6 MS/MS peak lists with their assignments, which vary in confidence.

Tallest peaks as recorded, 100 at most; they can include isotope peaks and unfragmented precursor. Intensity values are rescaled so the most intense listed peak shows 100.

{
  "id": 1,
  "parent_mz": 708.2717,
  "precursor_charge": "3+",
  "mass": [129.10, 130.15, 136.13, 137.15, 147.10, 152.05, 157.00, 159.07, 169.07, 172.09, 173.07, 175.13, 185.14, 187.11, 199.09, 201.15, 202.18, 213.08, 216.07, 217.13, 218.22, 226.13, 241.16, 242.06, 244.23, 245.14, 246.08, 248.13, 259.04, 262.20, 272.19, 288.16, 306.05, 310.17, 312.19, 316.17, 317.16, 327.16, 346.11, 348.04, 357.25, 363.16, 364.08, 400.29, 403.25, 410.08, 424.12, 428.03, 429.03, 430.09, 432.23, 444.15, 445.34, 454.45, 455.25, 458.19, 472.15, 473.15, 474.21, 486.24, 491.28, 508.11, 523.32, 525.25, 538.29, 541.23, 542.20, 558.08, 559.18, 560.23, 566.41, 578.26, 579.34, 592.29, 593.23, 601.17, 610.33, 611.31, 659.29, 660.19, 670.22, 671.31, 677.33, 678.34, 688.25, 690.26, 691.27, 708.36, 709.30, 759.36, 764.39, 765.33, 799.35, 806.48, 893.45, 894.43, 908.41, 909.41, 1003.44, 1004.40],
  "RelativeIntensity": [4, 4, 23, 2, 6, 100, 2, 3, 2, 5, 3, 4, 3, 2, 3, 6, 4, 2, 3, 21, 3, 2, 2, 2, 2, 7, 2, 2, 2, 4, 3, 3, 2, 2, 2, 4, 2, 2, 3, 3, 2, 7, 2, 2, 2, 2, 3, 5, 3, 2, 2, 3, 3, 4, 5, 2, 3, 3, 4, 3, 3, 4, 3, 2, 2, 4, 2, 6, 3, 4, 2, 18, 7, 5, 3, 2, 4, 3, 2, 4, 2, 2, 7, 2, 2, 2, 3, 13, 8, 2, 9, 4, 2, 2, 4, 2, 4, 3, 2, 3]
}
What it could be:
1. MLAES(ph)DDSGDEESVSQTDK	50%
2. MLAESDDS(ph)GDEESVSQTDK	45%
Localization is not certain.
Ions assigned, assuming the first: {"147.10": "y1", "262.20": "y2", "363.16": "y3", "491.28": "y4", "578.26": "y5", "677.33": "y6", "764.39": "y7", "893.45": "y8", "316.17": "b3", "217.13": "a2", "288.16": "a3", "364.08": "y3 M+1", "579.34": "y5 M+1", "678.34": "y6 M+1", "765.33": "y7 M+1", "894.43": "y8 M+1"}

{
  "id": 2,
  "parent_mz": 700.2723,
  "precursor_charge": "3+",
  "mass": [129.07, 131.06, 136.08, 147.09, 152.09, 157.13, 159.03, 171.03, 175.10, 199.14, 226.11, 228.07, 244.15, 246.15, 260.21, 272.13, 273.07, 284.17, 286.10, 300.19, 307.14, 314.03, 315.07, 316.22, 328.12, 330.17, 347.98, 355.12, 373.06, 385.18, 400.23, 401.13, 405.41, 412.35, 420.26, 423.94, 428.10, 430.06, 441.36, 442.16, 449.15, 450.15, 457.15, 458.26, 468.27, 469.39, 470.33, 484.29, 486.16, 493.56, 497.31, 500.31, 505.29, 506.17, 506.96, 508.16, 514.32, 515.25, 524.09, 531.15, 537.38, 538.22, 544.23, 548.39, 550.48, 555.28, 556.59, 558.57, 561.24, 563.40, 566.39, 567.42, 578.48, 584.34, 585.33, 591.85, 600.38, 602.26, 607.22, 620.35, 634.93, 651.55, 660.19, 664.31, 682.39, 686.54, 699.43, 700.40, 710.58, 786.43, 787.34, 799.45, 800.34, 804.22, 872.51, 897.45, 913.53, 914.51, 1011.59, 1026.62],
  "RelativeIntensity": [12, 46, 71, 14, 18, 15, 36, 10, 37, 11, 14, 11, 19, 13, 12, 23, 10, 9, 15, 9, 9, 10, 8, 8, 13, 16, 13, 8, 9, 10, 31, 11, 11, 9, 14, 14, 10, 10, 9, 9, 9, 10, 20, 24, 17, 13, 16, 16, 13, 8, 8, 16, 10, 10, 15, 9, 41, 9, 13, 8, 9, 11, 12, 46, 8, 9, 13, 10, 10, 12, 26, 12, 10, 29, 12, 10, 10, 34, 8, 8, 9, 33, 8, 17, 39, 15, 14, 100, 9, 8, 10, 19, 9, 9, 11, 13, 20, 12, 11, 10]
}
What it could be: unknown

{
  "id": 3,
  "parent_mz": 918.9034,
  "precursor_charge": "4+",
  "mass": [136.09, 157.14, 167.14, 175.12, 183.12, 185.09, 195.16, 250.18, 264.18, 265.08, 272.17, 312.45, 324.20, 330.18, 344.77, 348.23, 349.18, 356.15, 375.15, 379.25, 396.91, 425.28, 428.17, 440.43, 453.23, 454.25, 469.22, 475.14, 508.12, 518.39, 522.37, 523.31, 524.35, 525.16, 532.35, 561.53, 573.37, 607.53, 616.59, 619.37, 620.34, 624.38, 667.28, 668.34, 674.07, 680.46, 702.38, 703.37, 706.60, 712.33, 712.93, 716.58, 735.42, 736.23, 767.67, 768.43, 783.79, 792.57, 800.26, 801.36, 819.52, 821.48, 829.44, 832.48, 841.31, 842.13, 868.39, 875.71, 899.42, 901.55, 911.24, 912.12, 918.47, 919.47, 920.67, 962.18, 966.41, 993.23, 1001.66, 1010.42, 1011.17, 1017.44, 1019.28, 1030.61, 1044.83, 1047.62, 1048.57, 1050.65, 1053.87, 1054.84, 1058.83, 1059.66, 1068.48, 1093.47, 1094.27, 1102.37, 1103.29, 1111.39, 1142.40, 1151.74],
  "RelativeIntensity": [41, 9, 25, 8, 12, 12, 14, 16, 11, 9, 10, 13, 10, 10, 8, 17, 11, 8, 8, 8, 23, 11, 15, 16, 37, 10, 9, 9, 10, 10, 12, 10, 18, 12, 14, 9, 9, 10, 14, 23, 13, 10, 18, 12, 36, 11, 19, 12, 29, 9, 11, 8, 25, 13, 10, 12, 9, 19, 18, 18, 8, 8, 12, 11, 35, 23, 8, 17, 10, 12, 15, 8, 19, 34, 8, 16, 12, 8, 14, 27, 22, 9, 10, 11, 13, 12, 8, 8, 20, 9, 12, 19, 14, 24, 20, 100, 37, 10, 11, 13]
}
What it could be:
1. T(ph)PS(ph)PPEEPSPLPS(ph)PTAS(ph)PNHTLAPASPAPVRPR	25%
2. TPS(ph)PPEEPS(ph)PLPS(ph)PTAS(ph)PNHTLAPASPAPVRPR	20%
3. T(ph)PS(ph)PPEEPS(ph)PLPSPTAS(ph)PNHTLAPASPAPVRPR	20%
4. T(ph)PSPPEEPS(ph)PLPS(ph)PTAS(ph)PNHTLAPASPAPVRPR	15%
5. anything else	20%
Localization is not certain.
Ions assigned, assuming the first: {"175.12": "y1", "272.17": "y2", "624.38": "y5", "792.57": "y7", "1047.62": "y10", "841.31": "y16 2+", "1102.37": "b19 2+", "157.14": "y1-H2O", "800.26": "b7-H3PO4", "674.07": "y19 3+ or y20-H3PO4 3+", "1010.42": "y19 2+ or y20-H3PO4 2+", "1048.57": "y10 M+1"}

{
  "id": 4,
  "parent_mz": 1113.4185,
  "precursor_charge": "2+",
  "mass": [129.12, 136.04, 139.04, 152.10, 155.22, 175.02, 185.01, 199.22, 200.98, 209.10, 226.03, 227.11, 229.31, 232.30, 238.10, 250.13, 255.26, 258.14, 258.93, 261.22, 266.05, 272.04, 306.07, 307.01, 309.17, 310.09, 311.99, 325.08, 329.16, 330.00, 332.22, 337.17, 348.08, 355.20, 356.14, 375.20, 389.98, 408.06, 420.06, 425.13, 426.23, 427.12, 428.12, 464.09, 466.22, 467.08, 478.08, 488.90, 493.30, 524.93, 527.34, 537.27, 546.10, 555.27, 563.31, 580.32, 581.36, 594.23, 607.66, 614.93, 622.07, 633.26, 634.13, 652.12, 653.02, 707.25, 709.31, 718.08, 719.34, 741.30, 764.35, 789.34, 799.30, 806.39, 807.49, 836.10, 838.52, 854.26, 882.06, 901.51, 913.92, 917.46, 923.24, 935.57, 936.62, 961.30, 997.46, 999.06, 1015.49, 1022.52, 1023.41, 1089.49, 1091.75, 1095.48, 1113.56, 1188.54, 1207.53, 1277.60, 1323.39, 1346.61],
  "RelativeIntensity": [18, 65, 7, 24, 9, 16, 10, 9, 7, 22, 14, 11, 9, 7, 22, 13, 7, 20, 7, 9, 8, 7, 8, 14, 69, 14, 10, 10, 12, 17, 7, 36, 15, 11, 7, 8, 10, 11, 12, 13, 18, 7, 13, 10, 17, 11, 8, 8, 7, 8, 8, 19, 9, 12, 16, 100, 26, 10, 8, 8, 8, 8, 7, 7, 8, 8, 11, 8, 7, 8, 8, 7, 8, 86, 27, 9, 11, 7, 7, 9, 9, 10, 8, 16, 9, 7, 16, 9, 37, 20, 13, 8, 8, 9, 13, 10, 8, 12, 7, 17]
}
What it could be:
1. EPGAEAES(ph)GS(ph)ESEPEPGPGPR	90%
Bonds covered: 12 of 20
Ions assigned: {"175.02": "y1", "272.04": "y2", "329.16": "y3", "426.23": "y4", "580.32": "y6", "709.31": "y7", "806.39": "y8", "935.57": "y9", "1022.52": "y10", "227.11": "b2", "355.20": "b4", "555.27": "b6", "255.26": "y2-NH3", "563.31": "y6-NH3", "789.34": "y8-NH3", "917.46": "y9-H2O", "1277.60": "y13-H3PO4", "209.10": "b2-H2O", "266.05": "b3-H2O", "337.17": "b4-H2O", "537.27": "b6-H2O", "527.34": "a6", "466.22": "b5-H2O or y5-NH3", "581.36": "y6 M+1", "807.49": "y8 M+1", "936.62": "y9 M+1", "1023.41": "y10 M+1"}

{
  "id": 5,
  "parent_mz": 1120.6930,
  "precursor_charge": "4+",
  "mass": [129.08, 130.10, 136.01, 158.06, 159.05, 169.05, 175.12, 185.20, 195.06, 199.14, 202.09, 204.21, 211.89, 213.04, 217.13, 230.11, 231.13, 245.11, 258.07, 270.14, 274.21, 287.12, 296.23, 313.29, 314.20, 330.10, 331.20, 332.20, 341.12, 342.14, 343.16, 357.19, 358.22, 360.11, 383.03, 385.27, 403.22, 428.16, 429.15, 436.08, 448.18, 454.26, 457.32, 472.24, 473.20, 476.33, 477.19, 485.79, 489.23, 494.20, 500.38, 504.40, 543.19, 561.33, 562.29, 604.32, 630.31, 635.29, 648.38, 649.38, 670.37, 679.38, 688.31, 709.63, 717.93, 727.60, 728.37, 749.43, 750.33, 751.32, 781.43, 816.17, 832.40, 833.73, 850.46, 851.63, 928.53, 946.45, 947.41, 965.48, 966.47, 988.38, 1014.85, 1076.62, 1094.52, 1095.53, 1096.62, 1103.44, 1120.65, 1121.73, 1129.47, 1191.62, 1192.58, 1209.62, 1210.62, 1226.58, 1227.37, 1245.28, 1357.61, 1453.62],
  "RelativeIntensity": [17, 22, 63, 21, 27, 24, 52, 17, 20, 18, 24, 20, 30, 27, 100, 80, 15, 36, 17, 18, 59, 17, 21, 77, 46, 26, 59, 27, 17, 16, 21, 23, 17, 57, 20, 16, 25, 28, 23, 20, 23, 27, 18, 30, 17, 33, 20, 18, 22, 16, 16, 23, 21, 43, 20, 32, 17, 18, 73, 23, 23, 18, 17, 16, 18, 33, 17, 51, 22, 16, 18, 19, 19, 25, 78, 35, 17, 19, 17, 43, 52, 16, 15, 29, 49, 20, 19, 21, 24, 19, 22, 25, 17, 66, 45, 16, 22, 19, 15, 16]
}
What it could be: no confident match

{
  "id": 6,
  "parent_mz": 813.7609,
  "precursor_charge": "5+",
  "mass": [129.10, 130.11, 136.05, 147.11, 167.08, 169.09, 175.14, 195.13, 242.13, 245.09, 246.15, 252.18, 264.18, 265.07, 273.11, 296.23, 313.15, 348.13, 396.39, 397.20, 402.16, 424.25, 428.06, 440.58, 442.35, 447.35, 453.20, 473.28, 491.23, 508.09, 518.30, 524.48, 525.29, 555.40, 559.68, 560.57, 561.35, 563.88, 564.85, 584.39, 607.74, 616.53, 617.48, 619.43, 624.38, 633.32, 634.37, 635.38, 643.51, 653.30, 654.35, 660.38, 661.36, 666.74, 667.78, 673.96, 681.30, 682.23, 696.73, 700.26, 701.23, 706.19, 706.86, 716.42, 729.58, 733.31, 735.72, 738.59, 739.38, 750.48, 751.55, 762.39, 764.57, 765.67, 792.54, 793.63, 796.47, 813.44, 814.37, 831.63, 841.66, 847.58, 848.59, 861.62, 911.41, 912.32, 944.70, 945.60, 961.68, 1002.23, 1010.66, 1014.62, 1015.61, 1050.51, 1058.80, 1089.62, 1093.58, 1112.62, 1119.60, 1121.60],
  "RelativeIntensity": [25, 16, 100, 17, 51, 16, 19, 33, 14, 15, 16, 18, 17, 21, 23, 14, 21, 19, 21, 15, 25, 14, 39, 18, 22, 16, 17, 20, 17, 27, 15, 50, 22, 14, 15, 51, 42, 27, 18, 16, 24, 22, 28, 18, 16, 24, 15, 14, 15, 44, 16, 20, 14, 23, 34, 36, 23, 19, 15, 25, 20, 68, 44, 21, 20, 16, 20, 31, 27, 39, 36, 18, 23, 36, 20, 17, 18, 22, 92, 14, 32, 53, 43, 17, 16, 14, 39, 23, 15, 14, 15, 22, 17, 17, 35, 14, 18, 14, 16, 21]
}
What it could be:
1. IAKT(ph)PS(ph)PPEEPS(ph)PLPS(ph)PTAS(ph)PNHTLAPASPAPVRPR	65%
2. IAKT(ph)PS(ph)PPEEPS(ph)PLPS(ph)PTASPNHT(ph)LAPASPAPVRPR	10%
3. IAKT(ph)PS(ph)PPEEPS(ph)PLPSPTAS(ph)PNHT(ph)LAPASPAPVRPR	5%
4. IAKT(ph)PS(ph)PPEEPS(ph)PLPSPT(ph)AS(ph)PNHTLAPASPAPVRPR	5%
5. anything else	15%
Localization is not certain.
Ions assigned, assuming the first: {"175.14": "y1", "624.38": "y5", "792.54": "y7", "524.48": "y10 2+", "1010.66": "y19 2+", "1058.80": "y20 2+", "313.15": "b3", "167.08": "b2-H2O", "660.38": "b6-H3PO4", "296.23": "b3-NH3 or b5 2+"}

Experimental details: Derived from Mus musculus. The instrument was Orbitrap Fusion Lumos. Fragment tolerance: 0.5 m/z.